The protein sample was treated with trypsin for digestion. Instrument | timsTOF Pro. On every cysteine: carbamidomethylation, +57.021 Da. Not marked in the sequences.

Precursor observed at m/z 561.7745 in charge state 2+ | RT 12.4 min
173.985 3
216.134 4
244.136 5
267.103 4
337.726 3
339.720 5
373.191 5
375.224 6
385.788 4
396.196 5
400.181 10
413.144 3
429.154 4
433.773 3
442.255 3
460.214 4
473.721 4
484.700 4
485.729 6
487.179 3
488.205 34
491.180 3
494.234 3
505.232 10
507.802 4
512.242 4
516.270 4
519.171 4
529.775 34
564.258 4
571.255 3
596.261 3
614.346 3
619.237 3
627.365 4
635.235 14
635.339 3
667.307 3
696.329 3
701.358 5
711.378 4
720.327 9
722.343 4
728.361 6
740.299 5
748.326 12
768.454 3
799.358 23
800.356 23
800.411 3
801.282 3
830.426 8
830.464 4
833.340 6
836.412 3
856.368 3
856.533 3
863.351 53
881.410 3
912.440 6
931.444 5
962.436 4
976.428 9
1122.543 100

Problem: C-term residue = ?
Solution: K (lysine).

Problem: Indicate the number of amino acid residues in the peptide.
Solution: The peptide has 9 residues.

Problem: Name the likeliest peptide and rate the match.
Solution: SREDM[Oxidation]IDIK (99%)

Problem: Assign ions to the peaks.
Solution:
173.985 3 ?
216.134 4 ?
244.136 5 b2
267.103 4 ?
337.726 3 ?
339.720 5 ?
373.191 5 ?
375.224 6 y3
385.788 4 ?
396.196 5 ?
400.181 10 ?
413.144 3 ?
429.154 4 ?
433.773 3 ?
442.255 3 ?
460.214 4 a4
473.721 4 ?
484.700 4 ?
485.729 6 ?
487.179 3 ?
488.205 34 b4
491.180 3 ?
494.234 3 ?
505.232 10 ?
507.802 4 ?
512.242 4 ?
516.270 4 ?
519.171 4 ?
529.775 34 precursor-CH4SO^2
564.258 4 ?
571.255 3 ?
596.261 3 ?
614.346 3 ?
619.237 3 ?
627.365 4 ?
635.235 14 b5
635.339 3 y5
667.307 3 ?
696.329 3 ?
701.358 5 ?
711.378 4 ?
720.327 9 a6
722.343 4 ?
728.361 6 ?
740.299 5 ?
748.326 12 b6
768.454 3 ?
799.358 23 ?
800.356 23 ?
800.411 3 ?
801.282 3 ?
830.426 8 ?
830.464 4 ?
833.340 6 ?
836.412 3 ?
856.368 3 ?
856.533 3 ?
863.351 53 b7
881.410 3 ?
912.440 6 b8-CH4SO
931.444 5 ?
962.436 4 ?
976.428 9 b8
1122.543 100 precursor

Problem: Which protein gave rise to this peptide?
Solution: RAB6A, member RAS onco family (RAB6A, A0A3Q1MBS7), residues 184 to 192.

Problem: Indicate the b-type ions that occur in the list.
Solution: b2, b4, b5, b6, b7 and b8.